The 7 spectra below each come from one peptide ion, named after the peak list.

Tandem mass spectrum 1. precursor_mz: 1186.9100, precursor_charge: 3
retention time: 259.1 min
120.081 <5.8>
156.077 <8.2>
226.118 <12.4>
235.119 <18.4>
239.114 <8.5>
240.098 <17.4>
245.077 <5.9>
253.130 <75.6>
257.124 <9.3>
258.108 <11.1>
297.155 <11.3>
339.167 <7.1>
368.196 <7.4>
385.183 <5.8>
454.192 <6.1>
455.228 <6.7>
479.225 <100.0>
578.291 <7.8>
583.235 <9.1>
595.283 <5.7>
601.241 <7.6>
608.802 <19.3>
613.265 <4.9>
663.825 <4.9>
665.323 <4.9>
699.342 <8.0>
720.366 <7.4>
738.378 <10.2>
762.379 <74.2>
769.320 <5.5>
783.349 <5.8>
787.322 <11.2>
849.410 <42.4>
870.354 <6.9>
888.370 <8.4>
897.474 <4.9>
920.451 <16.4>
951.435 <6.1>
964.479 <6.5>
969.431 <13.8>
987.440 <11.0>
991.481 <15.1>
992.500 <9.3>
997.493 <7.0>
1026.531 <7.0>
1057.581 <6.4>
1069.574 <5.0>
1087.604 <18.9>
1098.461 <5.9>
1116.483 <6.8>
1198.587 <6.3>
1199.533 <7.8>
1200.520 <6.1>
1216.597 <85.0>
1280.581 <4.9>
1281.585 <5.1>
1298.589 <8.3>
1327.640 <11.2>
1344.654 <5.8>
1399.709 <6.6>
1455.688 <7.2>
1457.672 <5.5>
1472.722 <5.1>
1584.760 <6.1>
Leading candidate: EQVDEWTVETVEVVNSLQQQPQAASPSVPEPH picked at isotope +1 - probable
Monoisotopic mass: 3556.6958 Da; Share of listed intensity explained: 81%
Interpreted peaks: 156.077 y1, 253.130 y2, 479.225 y4, 578.291 y5, 665.323 y6, 762.379 y7, 849.410 y8, 920.451 y9, 991.481 y10, 1216.597 y12, 608.802 y12²⁺, 1344.654 y13, 1472.722 y14, 258.108 b2, 601.241 b5, 787.322 b6, 888.370 b7, 987.440 b8, 1116.483 b9, 235.119 y2-H2O, 1198.587 y12-H2O, 1327.640 y13-NH3, 663.825 y13-H2O²⁺, 1455.688 y14-NH3, 240.098 b2-H2O, 339.167 b3-H2O, 454.192 b4-H2O, 583.235 b5-H2O, 769.320 b6-H2O, 870.354 b7-H2O, 969.431 b8-H2O, 1199.533 b10-H2O, 1298.589 b11-H2O, 226.118 QP internal, 245.077 DE internal, 257.124 QQ internal, 297.155 PQA internal, 368.196 PQAA internal, 385.183 QQQ internal, 455.228 PQAAS internal

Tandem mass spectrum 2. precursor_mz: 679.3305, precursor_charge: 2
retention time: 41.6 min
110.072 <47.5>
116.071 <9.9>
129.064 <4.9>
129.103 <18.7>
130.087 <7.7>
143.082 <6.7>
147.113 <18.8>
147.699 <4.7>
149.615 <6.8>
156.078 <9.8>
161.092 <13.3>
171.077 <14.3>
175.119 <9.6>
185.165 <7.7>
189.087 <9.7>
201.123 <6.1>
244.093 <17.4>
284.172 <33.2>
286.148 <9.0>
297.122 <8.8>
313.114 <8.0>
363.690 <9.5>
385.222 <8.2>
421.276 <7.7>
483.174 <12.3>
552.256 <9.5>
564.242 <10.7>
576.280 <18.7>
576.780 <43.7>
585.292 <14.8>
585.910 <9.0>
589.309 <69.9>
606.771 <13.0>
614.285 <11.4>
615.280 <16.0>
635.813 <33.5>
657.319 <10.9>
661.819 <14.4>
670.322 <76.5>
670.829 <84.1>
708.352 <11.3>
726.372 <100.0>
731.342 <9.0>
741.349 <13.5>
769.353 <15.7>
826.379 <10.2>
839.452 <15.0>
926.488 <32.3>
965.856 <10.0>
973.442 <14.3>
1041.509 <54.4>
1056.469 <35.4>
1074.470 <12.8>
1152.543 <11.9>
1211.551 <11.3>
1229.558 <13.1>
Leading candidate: STQDSLHGFTHK - secure
Monoisotopic mass: 1356.6422 Da; Share of listed intensity explained: 78%
Interpreted peaks: 147.113 y1, 284.172 y2, 385.222 y3, 589.309 y5, 726.372 y6, 363.690 y6²⁺, 839.452 y7, 926.488 y8, 1041.509 y9, 585.292 y10²⁺, 635.813 y11²⁺, 189.087 b2, 769.353 b7, 826.379 b8, 973.442 b9, 1211.551 b11, 129.103 y1-H2O, 130.087 y1-NH3, 708.352 y6-H2O, 1152.543 y10-NH3, 576.280 y10-H2O²⁺, 576.780 y10-NH3²⁺, 171.077 b2-H2O, 614.285 b6-H2O, 1056.469 b10-H2O, 161.092 a2, 670.322 p-H2O²⁺, 201.123 SL internal, 244.093 QD internal, 110.072 H immonium, 670.829 p-H2O²⁺+i

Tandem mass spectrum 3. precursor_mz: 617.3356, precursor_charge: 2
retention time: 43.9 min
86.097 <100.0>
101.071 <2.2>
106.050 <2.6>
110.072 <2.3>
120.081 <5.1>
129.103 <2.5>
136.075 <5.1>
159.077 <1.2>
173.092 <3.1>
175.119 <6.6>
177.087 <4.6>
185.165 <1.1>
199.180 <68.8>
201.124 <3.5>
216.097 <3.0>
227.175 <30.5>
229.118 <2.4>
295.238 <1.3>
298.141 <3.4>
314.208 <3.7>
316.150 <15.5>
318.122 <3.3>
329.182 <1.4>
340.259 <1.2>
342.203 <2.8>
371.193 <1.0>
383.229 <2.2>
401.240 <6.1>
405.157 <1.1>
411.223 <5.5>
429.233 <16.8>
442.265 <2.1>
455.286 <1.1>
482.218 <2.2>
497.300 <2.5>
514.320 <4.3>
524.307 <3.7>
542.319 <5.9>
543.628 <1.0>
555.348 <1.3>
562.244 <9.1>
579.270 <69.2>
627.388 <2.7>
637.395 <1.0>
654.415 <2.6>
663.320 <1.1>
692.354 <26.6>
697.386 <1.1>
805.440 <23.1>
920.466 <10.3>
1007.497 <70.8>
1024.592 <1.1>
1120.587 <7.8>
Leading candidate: ILSDLLPFC(cam)R - secure
Monoisotopic mass: 1232.6587 Da; Share of listed intensity explained: 91%
Interpreted peaks: 175.119 y1, 482.218 y3, 579.270 y4, 692.354 y5, 805.440 y6, 920.466 y7, 1007.497 y8, 1120.587 y9, 227.175 b2, 314.208 b3, 429.233 b4, 542.319 b5, 318.122 y2-NH3, 562.244 y4-NH3, 411.223 b4-H2O, 524.307 b5-H2O, 637.395 b6-H2O, 199.180 a2, 401.240 a4, 514.320 a5, 201.124 LS internal, 229.118 DL internal, 298.141 LSD-H2O internal, 316.150 LSD internal, 342.203 DLL internal, 405.157 PFC(cam) internal, 86.097 L/I immonium, 120.081 F immonium

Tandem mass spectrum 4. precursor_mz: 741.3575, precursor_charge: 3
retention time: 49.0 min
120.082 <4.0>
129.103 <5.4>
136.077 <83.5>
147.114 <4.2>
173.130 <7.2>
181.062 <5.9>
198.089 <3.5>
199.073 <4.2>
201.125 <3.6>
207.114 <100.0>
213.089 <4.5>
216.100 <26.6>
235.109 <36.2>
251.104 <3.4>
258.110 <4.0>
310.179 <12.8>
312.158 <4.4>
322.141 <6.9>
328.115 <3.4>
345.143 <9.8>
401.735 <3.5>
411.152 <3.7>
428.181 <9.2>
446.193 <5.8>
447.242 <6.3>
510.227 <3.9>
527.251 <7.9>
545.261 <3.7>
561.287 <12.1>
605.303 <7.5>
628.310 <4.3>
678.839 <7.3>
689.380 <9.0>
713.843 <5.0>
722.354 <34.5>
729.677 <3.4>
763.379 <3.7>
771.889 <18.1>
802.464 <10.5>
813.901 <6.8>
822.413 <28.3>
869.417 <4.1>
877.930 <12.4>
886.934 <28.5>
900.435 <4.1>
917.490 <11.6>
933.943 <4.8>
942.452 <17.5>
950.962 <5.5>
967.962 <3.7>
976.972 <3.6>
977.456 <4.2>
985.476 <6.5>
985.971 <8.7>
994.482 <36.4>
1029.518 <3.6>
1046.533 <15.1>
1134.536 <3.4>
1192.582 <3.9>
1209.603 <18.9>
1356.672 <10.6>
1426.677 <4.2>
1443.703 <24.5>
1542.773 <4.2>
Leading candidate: AYSQETVSFYEDLKNHYK - secure
Monoisotopic mass: 2221.0328 Da; Share of listed intensity explained: 89%
Interpreted peaks: 147.114 y1, 310.179 y2, 447.242 y3, 561.287 y4, 689.380 y5, 802.464 y6, 401.735 y6²⁺, 917.490 y7, 1046.533 y8, 1209.603 y9, 605.303 y9²⁺, 1356.672 y10, 678.839 y10²⁺, 1443.703 y11, 722.354 y11²⁺, 1542.773 y12, 771.889 y12²⁺, 822.413 y13²⁺, 886.934 y14²⁺, 950.962 y15²⁺, 994.482 y16²⁺, 235.109 b2, 322.141 b3, 129.103 y1-H2O, 1029.518 y8-NH3, 1192.582 y9-NH3, 1426.677 y11-NH3, 713.843 y11-NH3²⁺, 763.379 y12-NH3²⁺, 813.901 y13-NH3²⁺, 877.930 y14-H2O²⁺, 942.452 y15-NH3²⁺, 985.476 y16-H2O²⁺, 985.971 y16-NH3²⁺, 207.114 a2, 173.130 TV-CO internal, 198.089 SQ-H2O internal, 201.125 TV internal, 216.100 SQ internal, 251.104 YS internal, 258.110 QE internal, 345.143 SQE internal, 446.193 SQET internal, 120.082 F immonium, 136.077 Y immonium

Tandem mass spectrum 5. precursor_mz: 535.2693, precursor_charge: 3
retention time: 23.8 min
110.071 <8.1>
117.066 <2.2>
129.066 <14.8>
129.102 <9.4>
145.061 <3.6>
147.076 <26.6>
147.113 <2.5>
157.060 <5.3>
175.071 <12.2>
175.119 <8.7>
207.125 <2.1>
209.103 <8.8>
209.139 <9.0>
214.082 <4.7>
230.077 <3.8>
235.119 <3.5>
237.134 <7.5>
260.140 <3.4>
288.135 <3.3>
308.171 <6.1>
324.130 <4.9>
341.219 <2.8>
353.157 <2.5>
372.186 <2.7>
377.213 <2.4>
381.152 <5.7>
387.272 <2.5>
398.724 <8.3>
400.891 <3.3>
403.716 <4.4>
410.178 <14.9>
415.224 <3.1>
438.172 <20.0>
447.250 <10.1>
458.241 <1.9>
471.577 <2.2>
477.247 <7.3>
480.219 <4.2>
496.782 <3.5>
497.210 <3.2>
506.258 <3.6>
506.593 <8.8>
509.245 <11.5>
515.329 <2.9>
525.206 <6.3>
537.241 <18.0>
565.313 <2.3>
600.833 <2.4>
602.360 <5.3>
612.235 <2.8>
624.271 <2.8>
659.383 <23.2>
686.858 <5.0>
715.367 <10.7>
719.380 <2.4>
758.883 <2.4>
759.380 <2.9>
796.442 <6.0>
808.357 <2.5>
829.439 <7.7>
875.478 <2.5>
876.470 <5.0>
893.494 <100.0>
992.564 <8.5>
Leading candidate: SSGGDAHVPHGSQVIR - secure
Monoisotopic mass: 1602.7863 Da; Share of listed intensity explained: 73%
Interpreted peaks: 175.119 y1, 387.272 y3, 515.329 y4, 602.360 y5, 659.383 y6, 796.442 y7, 398.724 y7²⁺, 893.494 y8, 447.250 y8²⁺, 992.564 y9, 496.782 y9²⁺, 565.313 y10²⁺, 600.833 y11²⁺, 686.858 y13²⁺, 458.241 y13³⁺, 715.367 y14²⁺, 477.247 y14³⁺, 758.883 y15²⁺, 506.258 y15³⁺, 175.071 b2, 612.235 b7, 808.357 b9, 875.478 y8-H2O, 876.470 y8-NH3, 157.060 b2-H2O, 214.082 b3-H2O, 147.076 a2, 117.066 SG-CO internal, 145.061 SG internal, 207.125 PH-CO internal, 209.103 AH internal, 209.139 HV-CO internal, 230.077 GGD internal, 235.119 PH internal, 237.134 HV internal, 308.171 AHV internal, 324.130 DAH internal, 341.219 QVI internal, 372.186 GSQV internal, 381.152 GDAH internal, 410.178 HGSQ internal, 110.071 H immonium, 759.380 y15²⁺+i

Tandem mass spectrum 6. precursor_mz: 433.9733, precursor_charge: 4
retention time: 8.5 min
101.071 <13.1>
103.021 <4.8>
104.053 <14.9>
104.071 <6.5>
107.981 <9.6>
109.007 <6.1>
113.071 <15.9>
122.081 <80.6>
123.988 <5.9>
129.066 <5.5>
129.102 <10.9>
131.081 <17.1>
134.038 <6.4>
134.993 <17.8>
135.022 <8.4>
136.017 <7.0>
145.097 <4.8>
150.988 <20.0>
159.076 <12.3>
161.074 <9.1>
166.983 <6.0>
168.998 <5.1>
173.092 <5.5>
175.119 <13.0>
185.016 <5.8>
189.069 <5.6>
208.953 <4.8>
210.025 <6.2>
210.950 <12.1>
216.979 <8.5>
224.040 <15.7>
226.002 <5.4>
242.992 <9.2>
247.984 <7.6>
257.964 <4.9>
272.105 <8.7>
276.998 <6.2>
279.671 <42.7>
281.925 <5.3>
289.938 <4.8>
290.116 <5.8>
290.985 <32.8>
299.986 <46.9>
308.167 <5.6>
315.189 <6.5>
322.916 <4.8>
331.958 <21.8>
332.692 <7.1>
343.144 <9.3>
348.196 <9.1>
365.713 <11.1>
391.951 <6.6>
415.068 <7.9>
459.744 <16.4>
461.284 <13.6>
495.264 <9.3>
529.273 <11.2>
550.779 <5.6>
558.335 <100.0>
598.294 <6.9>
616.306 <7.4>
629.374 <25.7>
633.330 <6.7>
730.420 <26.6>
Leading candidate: GTNKGASQAGMTAPGTKR - secure
Monoisotopic mass: 1731.8686 Da; Share of listed intensity explained: 43%
Interpreted peaks: 175.119 y1, 461.284 y4, 558.335 y5, 279.671 y5²⁺, 629.374 y6, 315.189 y6²⁺, 730.420 y7, 365.713 y7²⁺, 459.744 y9²⁺, 495.264 y10²⁺, 159.076 b2, 529.273 b6, 616.306 b7, 550.779 y11-NH3²⁺, 598.294 b7-H2O, 131.081 a2, 272.105 GMT-H2O internal, 290.116 GMT internal, 101.071 Q immonium, 104.053 M immonium

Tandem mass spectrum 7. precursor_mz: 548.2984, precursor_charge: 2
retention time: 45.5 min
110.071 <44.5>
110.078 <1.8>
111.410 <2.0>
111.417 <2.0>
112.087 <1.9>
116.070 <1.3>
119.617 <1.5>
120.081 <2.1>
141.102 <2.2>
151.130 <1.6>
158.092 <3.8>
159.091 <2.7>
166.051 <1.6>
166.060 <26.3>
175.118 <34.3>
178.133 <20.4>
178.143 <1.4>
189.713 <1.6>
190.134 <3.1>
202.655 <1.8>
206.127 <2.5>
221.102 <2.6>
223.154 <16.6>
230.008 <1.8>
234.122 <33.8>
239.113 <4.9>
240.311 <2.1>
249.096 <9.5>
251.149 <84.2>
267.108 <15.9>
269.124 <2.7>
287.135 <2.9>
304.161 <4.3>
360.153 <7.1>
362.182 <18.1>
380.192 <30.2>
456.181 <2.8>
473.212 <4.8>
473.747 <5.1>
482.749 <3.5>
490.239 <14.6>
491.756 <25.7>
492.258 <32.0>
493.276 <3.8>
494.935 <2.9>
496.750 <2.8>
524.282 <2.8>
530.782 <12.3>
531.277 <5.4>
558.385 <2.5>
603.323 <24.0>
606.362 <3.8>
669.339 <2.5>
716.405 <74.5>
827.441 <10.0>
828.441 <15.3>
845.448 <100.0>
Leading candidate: LHELLWER - secure
Monoisotopic mass: 1094.5873 Da; Share of listed intensity explained: 72%
Interpreted peaks: 175.118 y1, 304.161 y2, 490.239 y3, 603.323 y4, 716.405 y5, 845.448 y6, 491.756 y7²⁺, 251.149 b2, 380.192 b3, 493.276 b4, 606.362 b5, 158.092 y1-NH3, 287.135 y2-NH3, 473.212 y3-NH3, 827.441 y6-H2O, 482.749 y7-H2O²⁺, 362.182 b3-H2O, 223.154 a2, 239.113 HE-CO internal, 249.096 HE-H2O internal, 267.108 HE internal, 110.071 H immonium, 112.087 R-NH3 immonium, 159.091 W immonium

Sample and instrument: Biological source: Homo sapiens. The fragmentation method was HCD.